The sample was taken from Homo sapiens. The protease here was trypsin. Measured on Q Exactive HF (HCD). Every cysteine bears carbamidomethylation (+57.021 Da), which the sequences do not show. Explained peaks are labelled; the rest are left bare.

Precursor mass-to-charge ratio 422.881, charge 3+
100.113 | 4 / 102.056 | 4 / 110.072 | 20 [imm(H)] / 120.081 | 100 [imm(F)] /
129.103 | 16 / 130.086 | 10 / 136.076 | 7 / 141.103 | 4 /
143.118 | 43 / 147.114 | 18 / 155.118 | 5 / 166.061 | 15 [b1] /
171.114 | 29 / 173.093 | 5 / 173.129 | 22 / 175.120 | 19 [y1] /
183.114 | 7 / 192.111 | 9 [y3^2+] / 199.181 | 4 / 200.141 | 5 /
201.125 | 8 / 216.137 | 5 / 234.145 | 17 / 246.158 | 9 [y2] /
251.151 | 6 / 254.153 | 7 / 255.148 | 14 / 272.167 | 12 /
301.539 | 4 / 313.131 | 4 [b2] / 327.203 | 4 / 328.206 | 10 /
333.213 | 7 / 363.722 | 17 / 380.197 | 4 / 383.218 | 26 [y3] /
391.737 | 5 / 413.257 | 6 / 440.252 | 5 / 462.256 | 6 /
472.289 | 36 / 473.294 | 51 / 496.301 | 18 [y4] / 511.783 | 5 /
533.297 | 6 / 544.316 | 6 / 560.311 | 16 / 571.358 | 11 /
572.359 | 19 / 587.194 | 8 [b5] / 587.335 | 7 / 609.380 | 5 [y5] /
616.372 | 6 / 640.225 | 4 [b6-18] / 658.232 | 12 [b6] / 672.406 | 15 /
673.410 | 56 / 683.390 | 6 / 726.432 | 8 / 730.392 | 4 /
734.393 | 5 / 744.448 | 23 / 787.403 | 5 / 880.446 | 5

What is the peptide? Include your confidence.
[+27.9949]-HFCGGALIHAR
Probability: 0.85
Close rivals: none of these [0.15]